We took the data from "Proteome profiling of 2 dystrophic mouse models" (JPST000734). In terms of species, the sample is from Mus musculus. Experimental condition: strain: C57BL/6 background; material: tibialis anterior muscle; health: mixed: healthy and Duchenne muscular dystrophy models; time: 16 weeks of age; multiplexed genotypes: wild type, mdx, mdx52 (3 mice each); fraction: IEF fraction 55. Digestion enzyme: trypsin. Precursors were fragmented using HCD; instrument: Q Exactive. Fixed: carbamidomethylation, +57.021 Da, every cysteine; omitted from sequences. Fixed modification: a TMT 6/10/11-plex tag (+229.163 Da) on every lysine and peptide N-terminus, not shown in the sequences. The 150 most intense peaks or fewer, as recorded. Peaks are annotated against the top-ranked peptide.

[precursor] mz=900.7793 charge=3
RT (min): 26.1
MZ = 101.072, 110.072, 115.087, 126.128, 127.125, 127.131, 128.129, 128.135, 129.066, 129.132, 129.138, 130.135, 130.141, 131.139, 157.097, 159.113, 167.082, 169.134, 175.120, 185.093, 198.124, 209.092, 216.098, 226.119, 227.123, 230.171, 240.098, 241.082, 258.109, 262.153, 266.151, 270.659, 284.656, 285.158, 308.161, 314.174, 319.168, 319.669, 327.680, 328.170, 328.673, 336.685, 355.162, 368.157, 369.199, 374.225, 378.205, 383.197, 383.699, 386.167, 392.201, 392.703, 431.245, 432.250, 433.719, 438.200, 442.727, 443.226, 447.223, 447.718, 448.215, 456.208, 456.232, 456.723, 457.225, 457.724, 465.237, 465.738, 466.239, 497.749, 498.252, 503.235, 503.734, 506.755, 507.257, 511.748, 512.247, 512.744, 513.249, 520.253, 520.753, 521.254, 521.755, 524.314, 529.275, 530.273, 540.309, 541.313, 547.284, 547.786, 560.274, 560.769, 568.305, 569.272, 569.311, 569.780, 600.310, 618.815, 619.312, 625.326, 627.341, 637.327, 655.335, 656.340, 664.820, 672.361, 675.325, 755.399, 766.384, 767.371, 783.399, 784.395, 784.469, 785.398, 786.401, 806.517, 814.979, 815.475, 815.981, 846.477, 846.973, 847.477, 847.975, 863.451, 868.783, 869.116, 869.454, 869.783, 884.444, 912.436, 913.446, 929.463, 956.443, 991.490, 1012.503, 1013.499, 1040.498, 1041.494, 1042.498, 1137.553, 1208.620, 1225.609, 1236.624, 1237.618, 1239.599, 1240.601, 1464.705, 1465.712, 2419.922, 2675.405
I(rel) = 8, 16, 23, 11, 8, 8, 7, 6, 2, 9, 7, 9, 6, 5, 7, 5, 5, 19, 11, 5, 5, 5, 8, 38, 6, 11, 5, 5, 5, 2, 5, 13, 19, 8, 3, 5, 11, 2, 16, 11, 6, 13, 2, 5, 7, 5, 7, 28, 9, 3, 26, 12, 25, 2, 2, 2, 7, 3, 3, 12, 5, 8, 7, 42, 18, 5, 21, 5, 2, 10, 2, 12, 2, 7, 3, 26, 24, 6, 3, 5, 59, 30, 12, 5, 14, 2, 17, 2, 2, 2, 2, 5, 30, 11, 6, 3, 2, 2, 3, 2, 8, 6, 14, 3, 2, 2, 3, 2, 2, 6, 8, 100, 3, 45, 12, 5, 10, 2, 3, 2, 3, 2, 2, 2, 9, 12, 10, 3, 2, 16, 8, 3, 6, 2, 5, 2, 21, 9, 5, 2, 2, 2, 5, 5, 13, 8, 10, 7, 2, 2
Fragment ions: y1+ +R 175.120; y4+ +PQE 529.275; y5+ +A 600.310; y7+ +PS 784.395; y9+ +GD 956.443; y12+ +PSV 1239.599; y14+ +PQ 1464.705; b2+ +GS 374.225; b3+ +G 431.245; b4+ +H 568.305; b4++ 284.656; b5+ +S 655.335; b5++ 328.170; b6+ +Q 783.399; b6++ 392.201; b7+ +E 912.436; b7++ 456.723; b8+ +Q 1040.498; b8++ 520.753; b9+ +P 1137.553; b9++ 569.272; b10+ +V 1236.624; b10++ 618.815; y7-H2O+ 766.384; y7-NH3+ 767.371; y13-H2O++ 675.325; b5-H2O+ 637.327; b5-H2O++ 319.168; b6-H2O++ 383.197; b7-H2O++ 447.718; b8-H2O++ 511.748; b9-H2O++ 560.274; b9-NH3++ 560.769; a4+ 540.309; a5+ 627.341; a6+ 755.399; a7+ 884.444; a8+ 1012.503; a10+ 1208.620; VG internal 157.097; PS-H2O internal 167.082; PS internal 185.093; QP-CO internal 198.124; SQ internal 216.098; QP internal 226.119; QE-H2O internal 240.098; QE internal 258.109; EQP internal 355.162; QEQ-H2O internal 368.157; QEQ internal 386.167; PSVGD internal 456.208; imm(Q) 101.072; imm(H) 110.072; whole tag 230.171; reporter ion 126.128; reporter ion 127.125; reporter ion 127.131; reporter ion 128.129; reporter ion 128.135; reporter ion 129.132; reporter ion 129.138; reporter ion 130.135; reporter ion 130.141; reporter ion 131.139; QP internal 13C 227.123; b4++ 13C 285.158; b5-H2O++ 13C 319.669; b5++ 13C 328.673; b6-H2O++ 13C 383.699; b6++ 13C 392.703; b3+ 13C 432.250; b7-H2O++ 13C 448.215; b7++ 13C 457.225; b7++ 13C2 457.724; b8-H2O++ 13C 512.247; b8-H2O++ 13C2 512.744; b8-H2O++ 13C3 513.249; b8++ 13C 521.254; b8++ 13C2 521.755; y4+ 13C 530.273; a4+ 13C 541.313; b4+ 13C 569.311; b10++ 13C 619.312; b5+ 13C 656.340; y7+ 13C 785.398; y7+ 13C2 786.401; b7+ 13C 913.446; a8+ 13C 1013.499; b8+ 13C 1041.494; b8+ 13C2 1042.498; b10+ 13C 1237.618; y12+ 13C 1240.601; y14+ 13C 1465.712
Sequence: GSGHSQEQPVPQPSVGDPSAPQER (prob. 99%)
PTMs: only the fixed ones | Molecular formula: C110[13C]4H179N34[15N]O41 | Mass error: +2.2 ppm | Explained intensity: 77% | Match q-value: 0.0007 | Protein match: Caskin-2 (Caskin2, Q8VHK1) | Residues the ladder does not order: G1-S2, P11-Q12, P13-V15, G16-D17, P18-S19, P21-E23